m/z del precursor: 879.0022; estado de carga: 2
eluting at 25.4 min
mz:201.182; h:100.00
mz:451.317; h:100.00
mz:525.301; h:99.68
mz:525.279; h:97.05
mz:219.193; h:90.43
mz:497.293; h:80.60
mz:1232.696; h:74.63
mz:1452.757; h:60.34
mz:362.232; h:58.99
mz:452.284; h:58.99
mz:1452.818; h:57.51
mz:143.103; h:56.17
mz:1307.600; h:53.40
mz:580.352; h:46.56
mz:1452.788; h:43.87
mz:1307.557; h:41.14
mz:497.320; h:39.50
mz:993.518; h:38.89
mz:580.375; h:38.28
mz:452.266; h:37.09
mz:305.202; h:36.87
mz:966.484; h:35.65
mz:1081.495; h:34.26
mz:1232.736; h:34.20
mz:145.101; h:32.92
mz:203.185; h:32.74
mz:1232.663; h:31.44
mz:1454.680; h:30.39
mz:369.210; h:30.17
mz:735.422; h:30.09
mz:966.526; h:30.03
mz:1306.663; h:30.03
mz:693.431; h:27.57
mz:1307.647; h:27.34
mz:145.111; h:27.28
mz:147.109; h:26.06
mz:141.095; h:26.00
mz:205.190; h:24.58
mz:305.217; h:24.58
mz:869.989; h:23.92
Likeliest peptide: (+304.21)-GYPIEELAEK(+304.21) (prob. 0.99)
Monoisotopic mass: 1755.9868 Da; Precursor mass error: +1.7 ppm; Matched intensity: 31%; Bond coverage: 6 of 9; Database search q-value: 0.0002; Observed mass: 1755.990 Da; Order not shown by the fragments: P3-I4, L7-A8
Fragment ions: 362.232 b1, 451.317 y1, 497.293 a2, 525.301 b2, 580.352 y2, 735.422 b4, 869.989 p-H2O++, 993.518 b6, 1232.696 y8, 1306.663 b9

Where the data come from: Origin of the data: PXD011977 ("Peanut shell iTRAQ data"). The sample under study is from Arachis hypogaea. Recorded for this sample: run type: fraction series; material: shell; extract: high-pH reversed-phase peptide fraction; itraq channels: mixed treatment conditions. For digestion, trypsin was used. Spectrometer: TripleTOF 5600.